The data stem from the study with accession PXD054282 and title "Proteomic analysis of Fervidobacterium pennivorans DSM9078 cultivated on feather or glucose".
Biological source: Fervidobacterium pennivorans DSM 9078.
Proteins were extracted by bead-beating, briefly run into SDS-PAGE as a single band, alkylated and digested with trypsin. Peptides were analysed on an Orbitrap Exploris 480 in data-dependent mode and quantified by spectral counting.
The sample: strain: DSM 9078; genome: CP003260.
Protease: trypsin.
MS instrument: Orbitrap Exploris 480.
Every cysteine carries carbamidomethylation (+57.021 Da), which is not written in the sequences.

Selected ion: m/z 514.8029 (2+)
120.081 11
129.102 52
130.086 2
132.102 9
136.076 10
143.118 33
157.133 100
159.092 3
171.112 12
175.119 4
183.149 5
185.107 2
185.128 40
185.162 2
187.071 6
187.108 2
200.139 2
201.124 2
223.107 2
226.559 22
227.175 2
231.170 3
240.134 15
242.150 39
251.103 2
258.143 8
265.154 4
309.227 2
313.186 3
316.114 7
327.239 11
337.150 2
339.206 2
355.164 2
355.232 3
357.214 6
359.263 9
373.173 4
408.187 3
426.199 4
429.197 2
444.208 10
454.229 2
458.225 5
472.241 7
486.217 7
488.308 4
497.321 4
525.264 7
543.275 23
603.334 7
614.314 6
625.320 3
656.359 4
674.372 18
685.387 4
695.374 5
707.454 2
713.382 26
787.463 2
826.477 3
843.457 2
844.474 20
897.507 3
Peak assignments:
132.102: y(1)
231.170: y(2)
359.263: y(3)
488.308: y(4)
603.334: y(5)
674.372: y(6)
787.463: y(7)
844.474: y(8)
185.128: b(2)
242.150: b(3)
355.232: b(4)
897.507: b(9)
656.359: y(6)-H2O
157.133: a(2)
327.239: a(4)
143.118: internal LG-CO
171.112: internal LG
187.071: internal AD
240.134: internal EK-H2O
258.143: internal EK
316.114: internal ADE
357.214: internal EKV
373.173: internal DEK
429.197: internal IADE
444.208: internal ADEK
472.241: internal DEKV
Interpretation: ALGIADEKVL
Match confidence: 99%
Molecular formula: C46H81N11O15
Theoretical neutral mass: 1027.5914 Da
Explained intensity: 61%
Backbone bonds with an ion: 8 of 9
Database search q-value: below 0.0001
Protein match: Large ribosomal subunit protein uL4 (rplD, H9UD96)
Protein positions: 145-154
Organism: Fervidobacterium pennivorans
Precursor neutral mass: 1027.591 Da
Peptide ends: one end was not made by the enzyme
Residues the ladder does not order: A1-L2